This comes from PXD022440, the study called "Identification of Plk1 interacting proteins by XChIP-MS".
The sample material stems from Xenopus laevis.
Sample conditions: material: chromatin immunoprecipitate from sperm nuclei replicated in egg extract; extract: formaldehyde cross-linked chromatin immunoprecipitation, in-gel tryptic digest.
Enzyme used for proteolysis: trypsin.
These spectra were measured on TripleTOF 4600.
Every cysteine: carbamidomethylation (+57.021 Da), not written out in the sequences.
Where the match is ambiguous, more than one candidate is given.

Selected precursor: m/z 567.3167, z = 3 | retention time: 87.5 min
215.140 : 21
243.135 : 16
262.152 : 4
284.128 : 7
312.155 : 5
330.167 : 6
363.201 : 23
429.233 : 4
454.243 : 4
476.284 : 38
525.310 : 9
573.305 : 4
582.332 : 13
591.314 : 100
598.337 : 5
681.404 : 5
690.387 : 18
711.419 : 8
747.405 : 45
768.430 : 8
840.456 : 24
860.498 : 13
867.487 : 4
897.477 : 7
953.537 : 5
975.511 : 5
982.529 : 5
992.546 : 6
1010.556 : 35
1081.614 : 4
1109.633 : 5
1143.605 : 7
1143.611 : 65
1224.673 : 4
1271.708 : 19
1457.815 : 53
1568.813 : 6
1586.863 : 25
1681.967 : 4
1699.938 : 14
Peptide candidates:
1. IESVKPADLGVDITSR: confident, 99%
Explained intensity: 78%
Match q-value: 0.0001
Protein match: Electron transfer flavoprotein subunit beta (XELAEV_18036318mg, A0A974HDC5)
Protein positions: 205-220
Measured neutral mass: 1698.928 Da
Interpreted peaks:
215.140 : 21 = a2
243.135 : 16 = b2
262.152 : 4 = y2
284.128 : 7 = internal-PAD
312.155 : 5 = b3-H2O
330.167 : 6 = b3
363.201 : 23 = y3
429.233 : 4 = b4
454.243 : 4 = none
476.284 : 38 = y4
525.310 : 9 = none
573.305 : 4 = y5-H2O
582.332 : 13 = none
591.314 : 100 = y5
598.337 : 5 = none
681.404 : 5 = none
690.387 : 18 = y6
711.419 : 8 = none
747.405 : 45 = y7
768.430 : 8 = none
840.456 : 24 = b8
860.498 : 13 = y8
867.487 : 4 = none
897.477 : 7 = none
953.537 : 5 = b9
975.511 : 5 = y9
982.529 : 5 = none
992.546 : 6 = b10-H2O
1010.556 : 35 = b10
1081.614 : 4 = none
1109.633 : 5 = b11
1143.605 : 7 = y11
1143.611 : 65 = none
1224.673 : 4 = b12
1271.708 : 19 = y12
1457.815 : 53 = y14
1568.813 : 6 = y15-H2O
1586.863 : 25 = y15
1681.967 : 4 = none
1699.938 : 14 = precursor